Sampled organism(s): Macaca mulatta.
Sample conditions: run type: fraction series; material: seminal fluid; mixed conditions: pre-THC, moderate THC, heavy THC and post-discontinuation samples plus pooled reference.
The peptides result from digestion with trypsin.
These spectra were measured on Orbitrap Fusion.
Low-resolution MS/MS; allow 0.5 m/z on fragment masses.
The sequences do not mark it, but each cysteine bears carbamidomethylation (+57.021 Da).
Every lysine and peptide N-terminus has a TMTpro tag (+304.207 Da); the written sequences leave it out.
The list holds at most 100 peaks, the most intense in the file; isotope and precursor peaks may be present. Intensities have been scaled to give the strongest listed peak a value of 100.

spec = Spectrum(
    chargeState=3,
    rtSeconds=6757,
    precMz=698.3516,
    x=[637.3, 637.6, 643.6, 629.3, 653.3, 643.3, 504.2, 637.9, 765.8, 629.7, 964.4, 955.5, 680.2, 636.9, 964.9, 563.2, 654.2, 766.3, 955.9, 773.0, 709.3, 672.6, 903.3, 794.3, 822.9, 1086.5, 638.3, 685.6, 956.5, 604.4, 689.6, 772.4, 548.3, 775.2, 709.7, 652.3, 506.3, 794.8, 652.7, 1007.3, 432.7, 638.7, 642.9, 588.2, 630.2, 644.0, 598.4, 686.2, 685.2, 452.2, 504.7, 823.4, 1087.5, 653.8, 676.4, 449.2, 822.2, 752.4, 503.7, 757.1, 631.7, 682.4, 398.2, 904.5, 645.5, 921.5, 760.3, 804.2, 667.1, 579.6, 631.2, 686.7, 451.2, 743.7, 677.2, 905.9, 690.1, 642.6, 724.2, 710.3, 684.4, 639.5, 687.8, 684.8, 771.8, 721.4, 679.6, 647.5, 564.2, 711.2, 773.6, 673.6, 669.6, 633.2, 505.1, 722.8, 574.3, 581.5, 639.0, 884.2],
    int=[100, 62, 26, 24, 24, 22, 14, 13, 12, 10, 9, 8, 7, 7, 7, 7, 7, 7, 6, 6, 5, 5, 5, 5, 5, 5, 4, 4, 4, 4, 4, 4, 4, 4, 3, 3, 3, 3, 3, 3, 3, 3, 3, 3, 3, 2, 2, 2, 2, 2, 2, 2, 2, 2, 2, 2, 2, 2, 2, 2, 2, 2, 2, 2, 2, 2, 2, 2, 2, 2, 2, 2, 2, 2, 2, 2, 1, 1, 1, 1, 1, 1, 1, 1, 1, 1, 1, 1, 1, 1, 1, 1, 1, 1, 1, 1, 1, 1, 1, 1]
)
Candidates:
- STCPPCPAELLGGPSVF, probable, 90%
Modified residues: only the fixed ones; Chemical formula: C86[13C]7H146N20[15N]2O28S2; Calculated monoisotopic mass: 2092.0294 Da; Share of listed intensity explained: 14%; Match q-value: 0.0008
Peak assignments: 653.3 b3, 504.2 b6²⁺, 765.8 b11²⁺, 964.4 b16²⁺, 563.2 y6, 506.3 y5, 1007.3 b6, 676.4 y7, 449.2 y4, 564.2 y6+i